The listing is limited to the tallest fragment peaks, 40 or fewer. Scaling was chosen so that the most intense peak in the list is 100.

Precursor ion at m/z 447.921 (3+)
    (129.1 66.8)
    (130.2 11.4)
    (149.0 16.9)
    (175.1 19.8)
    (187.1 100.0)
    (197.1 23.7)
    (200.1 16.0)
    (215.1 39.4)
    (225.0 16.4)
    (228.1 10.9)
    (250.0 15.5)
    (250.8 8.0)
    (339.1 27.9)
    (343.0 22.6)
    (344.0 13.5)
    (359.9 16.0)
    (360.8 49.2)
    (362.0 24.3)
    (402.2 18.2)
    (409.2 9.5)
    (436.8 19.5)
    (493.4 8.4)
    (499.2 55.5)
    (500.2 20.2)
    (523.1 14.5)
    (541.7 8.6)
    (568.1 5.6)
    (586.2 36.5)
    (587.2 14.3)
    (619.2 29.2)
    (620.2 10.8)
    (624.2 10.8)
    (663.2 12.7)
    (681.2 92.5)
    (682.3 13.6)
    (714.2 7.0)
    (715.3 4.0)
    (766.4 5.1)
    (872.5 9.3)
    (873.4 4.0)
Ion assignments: 175.1 [y1 +R]; 402.2 [y4 +GVA]; 250.0 [y5^2 +P]; 586.2 [y6 +S]; 714.2 [y7 +K]; 872.5 [y9 +GT]; 436.8 [y9^2]; 493.4 [y10^2 +L]; 228.1 [y2-18]; 568.1 [y6-18]; 225.0 [b2-18]; 339.1 [b3-18]; 215.1 [a2]; 499.2 [y5 or b10^2]; 587.2 [y6 13C]; 715.3 [y7 13C]; 873.4 [y9 13C]
Potential peptides: {"ELNLGTKSPGVAR": 0.99}
Share of listed intensity explained: 34%; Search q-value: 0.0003

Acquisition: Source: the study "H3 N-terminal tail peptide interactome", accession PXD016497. The sample was prepared from Xenopus laevis. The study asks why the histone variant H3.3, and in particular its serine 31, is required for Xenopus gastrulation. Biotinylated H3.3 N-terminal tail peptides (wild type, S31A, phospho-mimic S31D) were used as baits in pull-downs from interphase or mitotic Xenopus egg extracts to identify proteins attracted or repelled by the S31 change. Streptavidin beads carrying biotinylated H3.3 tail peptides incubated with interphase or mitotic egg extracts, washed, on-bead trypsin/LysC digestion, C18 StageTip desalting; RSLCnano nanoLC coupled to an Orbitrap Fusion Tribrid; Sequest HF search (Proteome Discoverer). Sample conditions: material: egg extract; extract: biotinylated H3.3 N-terminal tail peptide pull-down, streptavidin beads. The digestion used trypsin. Fragmentation mode: HCD. Fragment tolerance: 0.5 m/z.